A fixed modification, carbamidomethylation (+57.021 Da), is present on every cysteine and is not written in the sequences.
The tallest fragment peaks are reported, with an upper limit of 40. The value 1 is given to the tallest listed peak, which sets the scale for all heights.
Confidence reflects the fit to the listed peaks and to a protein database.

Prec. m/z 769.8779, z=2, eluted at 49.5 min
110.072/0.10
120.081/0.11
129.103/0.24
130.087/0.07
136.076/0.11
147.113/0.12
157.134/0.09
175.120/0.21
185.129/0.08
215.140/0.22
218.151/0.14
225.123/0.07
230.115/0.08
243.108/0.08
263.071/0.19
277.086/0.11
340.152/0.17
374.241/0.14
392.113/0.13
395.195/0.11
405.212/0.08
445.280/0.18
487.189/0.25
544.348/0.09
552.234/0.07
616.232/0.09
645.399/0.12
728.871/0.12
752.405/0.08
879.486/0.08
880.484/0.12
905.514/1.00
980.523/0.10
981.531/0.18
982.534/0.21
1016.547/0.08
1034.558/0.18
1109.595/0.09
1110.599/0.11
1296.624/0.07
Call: ELDM(ox)EPYTVAGVAK
Estimated confidence: confident, 99%
Elemental formula: C67H107N15O24S; Explained intensity: 64%; Neutral mass: 1537.741 Da
Peak assignments: 129.103: y1-H2O; 130.087: y1-NH3; 136.076: imm Y; 147.113: y1; 215.140: a2; 218.151: y2; 225.123: b2-H2O; 263.071: int. DM(ox); 277.086: int. M(ox)E; 340.152: b3-H2O; 374.241: y4; 392.113: int. DM(ox)E; 445.280: y5; 487.189: b4-H2O; 544.348: y6; 616.232: b5-H2O; 645.399: y7; 905.514: y9; 1016.547: y10-H2O; 1034.558: y10; 1296.624: y12

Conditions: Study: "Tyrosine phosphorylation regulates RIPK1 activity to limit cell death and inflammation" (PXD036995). Taxon: Homo sapiens. Experimental condition: strain: HEK293T; material: cells; genotype: overexpression of Flag-tagged human RIPK1; treatment: anti-Flag pull-down of Flag-RIPK1; extract: anti-Flag immunoprecipitate, in-gel tryptic digest. The protein sample was treated with trypsin for digestion. The spectra come from Orbitrap Fusion, and fragmentation was by HCD.